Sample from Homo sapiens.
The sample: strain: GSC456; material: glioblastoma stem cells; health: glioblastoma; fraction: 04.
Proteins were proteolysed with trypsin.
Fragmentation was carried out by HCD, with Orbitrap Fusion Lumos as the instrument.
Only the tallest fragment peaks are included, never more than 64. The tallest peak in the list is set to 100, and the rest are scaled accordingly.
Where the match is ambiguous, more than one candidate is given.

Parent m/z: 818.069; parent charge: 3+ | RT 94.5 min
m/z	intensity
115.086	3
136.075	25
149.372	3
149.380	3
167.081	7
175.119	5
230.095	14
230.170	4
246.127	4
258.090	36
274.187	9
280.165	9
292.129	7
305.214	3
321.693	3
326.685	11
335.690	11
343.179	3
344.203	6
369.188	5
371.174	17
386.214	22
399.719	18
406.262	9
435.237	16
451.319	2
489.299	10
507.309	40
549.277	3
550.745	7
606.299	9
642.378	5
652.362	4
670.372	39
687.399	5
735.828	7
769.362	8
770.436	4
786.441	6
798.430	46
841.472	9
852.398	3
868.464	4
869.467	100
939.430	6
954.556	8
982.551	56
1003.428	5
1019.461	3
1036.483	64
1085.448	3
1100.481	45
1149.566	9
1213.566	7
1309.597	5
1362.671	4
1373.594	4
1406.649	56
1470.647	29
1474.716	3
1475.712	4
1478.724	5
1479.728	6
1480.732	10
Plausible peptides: {"[TMTpro]-TTYQALPC[Carbamidomethyl]LPSM[Oxidation]YGYPNR": "almost certain"}
Modifications: a TMTpro tag on the N-terminus, carbamidomethylation on C8 and oxidation on M12; Chemical formula: C103[13C]7H167N25[15N]2O32S2; Bond coverage: 15 of 17; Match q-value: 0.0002; Source protein: Coatomer subunit alpha (COPA, P53621); Location: 968-985; Protein's organism: Homo sapiens
Assignments: 136.08 -> imm. Y; 175.12 -> y1; 230.10 -> internal-PC[Carbamidomethyl]-CO; 258.09 -> internal-PC[Carbamidomethyl]; 292.13 -> internal-YQ; 305.21 -> intact tag; 369.19 -> y3-NH3; 371.17 -> internal-LPC[Carbamidomethyl]; 386.21 -> y3; 406.26 -> b1; 489.30 -> b2-H2O; 507.31 -> b2; 549.28 -> y4; 550.75 -> y9^2; 606.30 -> y5; 642.38 -> a3; 652.36 -> b3-H2O; 670.37 -> b3; 735.83 -> y12^2; 769.36 -> y6; 770.44 -> a4; 798.43 -> b4; 841.47 -> a5; 852.40 -> y7-CH4SO; 869.47 -> b5; 939.43 -> y8-CH4SO; 954.56 -> a6; 982.55 -> b6; 1003.43 -> y8; 1036.48 -> y9-CH4SO; 1100.48 -> y9; 1149.57 -> y10-CH4SO; 1213.57 -> y10; 1309.60 -> y11-CH4SO; 1373.59 -> y11; 1406.65 -> y12-CH4SO; 1470.65 -> y12